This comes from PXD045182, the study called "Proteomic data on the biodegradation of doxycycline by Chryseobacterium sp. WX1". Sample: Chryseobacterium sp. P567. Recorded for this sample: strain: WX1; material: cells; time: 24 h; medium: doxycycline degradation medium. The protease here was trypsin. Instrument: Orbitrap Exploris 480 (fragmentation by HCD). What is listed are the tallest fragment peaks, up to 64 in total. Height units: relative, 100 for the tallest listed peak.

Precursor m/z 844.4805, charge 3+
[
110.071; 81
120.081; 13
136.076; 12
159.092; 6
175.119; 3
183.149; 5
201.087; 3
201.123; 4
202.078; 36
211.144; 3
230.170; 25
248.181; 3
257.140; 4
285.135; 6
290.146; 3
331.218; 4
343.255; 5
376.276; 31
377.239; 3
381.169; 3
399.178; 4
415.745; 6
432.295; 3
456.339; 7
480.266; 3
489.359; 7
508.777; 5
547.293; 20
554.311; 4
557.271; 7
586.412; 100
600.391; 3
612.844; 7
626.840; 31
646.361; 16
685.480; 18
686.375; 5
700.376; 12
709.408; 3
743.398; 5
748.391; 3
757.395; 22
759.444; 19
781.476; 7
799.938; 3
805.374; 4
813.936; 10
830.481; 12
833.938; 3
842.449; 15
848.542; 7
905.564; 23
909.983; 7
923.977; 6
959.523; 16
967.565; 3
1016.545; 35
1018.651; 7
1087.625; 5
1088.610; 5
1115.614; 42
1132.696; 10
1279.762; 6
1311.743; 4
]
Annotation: 376.276 (y1+ +K[TMT6plex]), 489.359 (y2+ +L), 586.412 (y3+ +P), 685.480 (y4+ +V), 848.542 (y5+ +Y), 905.564 (y6+ +G), 1018.651 (y7+ +L), 1132.696 (y8+ +N), 1279.762 (y9+ +F), 331.218 (b1+ +[TMT6plex]-T), 547.293 (b3+ +TD), 646.361 (b4+ +V), 759.444 (b5+ +L), 830.481 (b6+ +A), 959.523 (b7+ +E), 1016.545 (b8+ +G), 1115.614 (b9+ +V), 626.840 (b10++ +H), 700.376 (b11++ +F), 757.395 (b12++ +N), 813.936 (b13++ +L), 842.449 (b14++ +G), 923.977 (b15++ +Y), 748.391 (b12-H2O++), 833.938 (b14-NH3++), 1087.625 (a9+), 183.149 (int(PL-CO)), 201.087 (int(AE)), 211.144 (int(PL)), 257.140 (int(HF-CO)), 285.135 (int(HF)), 399.178 (int(HFN)), 110.071 (immonium H), 120.081 (immonium F), 136.076 (immonium Y), 230.170 (whole tag)
Top hit: [TMT6plex]-TTDVLAEGVHFNLGYVPLK[TMT6plex], 99%
Modifications: a TMT 6/10/11-plex tag on the N-terminus and a TMT 6/10/11-plex tag on K19
Chemical formula: C112[13C]8H189N25[15N]2O32
Theoretical neutral mass: 2530.4201 Da
Precursor mass error: -0.2 ppm
Matched intensity: 80%
Bond coverage: 17 of 18
Measured neutral mass: 2530.420 Da